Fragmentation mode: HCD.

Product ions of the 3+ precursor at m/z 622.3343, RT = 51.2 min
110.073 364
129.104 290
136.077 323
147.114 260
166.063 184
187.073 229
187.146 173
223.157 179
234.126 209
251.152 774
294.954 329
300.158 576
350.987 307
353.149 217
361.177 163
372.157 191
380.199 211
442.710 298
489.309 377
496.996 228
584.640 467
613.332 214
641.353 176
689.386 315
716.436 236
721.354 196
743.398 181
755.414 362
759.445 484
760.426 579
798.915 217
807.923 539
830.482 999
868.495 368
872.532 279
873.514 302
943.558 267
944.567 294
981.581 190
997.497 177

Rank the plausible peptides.
LHEGFHYIIHELTQK (prob. 99%)

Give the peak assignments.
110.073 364 imm(H)
129.104 290 y1-18
136.077 323 imm(Y)
147.114 260 y1
166.063 184 ?
187.073 229 int(EG)
187.146 173 ?
223.157 179 a2
234.126 209 ?
251.152 774 b2
294.954 329 ?
300.158 576 ?
350.987 307 ?
353.149 217 ?
361.177 163 b6^2
372.157 191 ?
380.199 211 b3
442.710 298 b7^2
489.309 377 y4
496.996 228 ?
584.640 467 y14^3
613.332 214 ?
641.353 176 y10^2
689.386 315 ?
716.436 236 ?
721.354 196 b6
743.398 181 y12^2
755.414 362 y6
759.445 484 ?
760.426 579 ?
798.915 217 y13-18^2
807.923 539 y13^2
830.482 999 ?
868.495 368 y7
872.532 279 ?
873.514 302 ?
943.558 267 ?
944.567 294 ?
981.581 190 y8
997.497 177 b8